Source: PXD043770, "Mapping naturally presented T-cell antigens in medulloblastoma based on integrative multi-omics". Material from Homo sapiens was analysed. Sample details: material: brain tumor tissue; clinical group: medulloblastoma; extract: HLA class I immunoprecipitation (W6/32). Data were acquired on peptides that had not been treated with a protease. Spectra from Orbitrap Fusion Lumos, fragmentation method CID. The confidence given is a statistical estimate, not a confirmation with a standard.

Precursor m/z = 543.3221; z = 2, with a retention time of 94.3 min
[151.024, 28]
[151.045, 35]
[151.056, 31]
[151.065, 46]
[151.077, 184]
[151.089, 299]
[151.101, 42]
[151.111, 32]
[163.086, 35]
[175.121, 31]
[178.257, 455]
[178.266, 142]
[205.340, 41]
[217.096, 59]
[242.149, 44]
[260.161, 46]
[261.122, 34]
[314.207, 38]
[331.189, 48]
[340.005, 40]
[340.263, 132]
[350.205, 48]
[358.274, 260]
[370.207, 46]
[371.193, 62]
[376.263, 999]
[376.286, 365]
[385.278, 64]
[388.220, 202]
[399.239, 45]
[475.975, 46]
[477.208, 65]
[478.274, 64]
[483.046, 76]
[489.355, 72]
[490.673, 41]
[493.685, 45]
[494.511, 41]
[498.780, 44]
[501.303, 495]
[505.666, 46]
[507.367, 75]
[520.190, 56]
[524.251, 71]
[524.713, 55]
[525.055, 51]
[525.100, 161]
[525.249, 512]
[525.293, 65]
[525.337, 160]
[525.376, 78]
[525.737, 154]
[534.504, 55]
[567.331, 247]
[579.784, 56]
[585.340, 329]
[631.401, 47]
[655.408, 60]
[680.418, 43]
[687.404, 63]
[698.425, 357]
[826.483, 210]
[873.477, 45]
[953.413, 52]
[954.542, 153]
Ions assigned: 242.149: y2-H2O, 260.161: y2, 370.207: y3-H2O, 371.193: y3-NH3, 388.220: y3, 399.239: b3, 501.303: y4, 567.331: b5-H2O, 585.340: b5, 680.418: b6-H2O, 687.404: y6, 698.425: b6, 826.483: b7, 873.477: y7, 954.542: b8
Top candidate: VLWSVLQQI (99%)
Mods: none
Monoisotopic mass: 1084.6281 Da
Intensity explained: 29%
Backbone bonds with an ion: 6 of 8
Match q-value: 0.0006
Protein match: Aminoacyl tRNA synthase complex-interacting multifunctional protein 2 (AIMP2, Q13155)
Observed mass: 1084.630 Da
Residues the ladder does not order: V1-L2, S4-V5